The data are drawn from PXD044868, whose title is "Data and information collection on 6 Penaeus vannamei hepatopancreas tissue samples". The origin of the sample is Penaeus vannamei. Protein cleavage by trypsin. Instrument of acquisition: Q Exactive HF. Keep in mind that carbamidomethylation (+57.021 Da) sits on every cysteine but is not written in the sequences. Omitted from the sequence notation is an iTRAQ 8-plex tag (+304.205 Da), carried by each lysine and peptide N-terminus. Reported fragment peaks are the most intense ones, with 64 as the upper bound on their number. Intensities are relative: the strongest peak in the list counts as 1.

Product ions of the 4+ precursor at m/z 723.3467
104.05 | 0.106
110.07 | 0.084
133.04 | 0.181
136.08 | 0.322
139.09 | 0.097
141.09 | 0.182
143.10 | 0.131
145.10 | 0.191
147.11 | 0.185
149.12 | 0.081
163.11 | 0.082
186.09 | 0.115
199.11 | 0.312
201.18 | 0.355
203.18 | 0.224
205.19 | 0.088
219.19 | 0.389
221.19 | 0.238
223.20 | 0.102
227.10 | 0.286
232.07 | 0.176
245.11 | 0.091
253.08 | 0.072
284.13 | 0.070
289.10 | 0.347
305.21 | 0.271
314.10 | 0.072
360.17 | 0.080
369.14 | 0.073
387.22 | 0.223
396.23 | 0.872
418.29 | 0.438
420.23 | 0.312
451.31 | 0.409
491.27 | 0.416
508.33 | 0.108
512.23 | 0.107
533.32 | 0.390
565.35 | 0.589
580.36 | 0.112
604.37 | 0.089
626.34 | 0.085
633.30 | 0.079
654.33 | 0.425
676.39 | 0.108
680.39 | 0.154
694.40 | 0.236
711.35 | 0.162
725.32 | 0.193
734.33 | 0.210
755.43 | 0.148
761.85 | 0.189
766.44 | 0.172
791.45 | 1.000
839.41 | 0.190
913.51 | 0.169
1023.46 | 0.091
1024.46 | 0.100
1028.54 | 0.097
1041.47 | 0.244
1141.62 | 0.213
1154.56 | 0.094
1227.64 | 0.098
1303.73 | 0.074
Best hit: none found
Observed mass: 2889.358 Da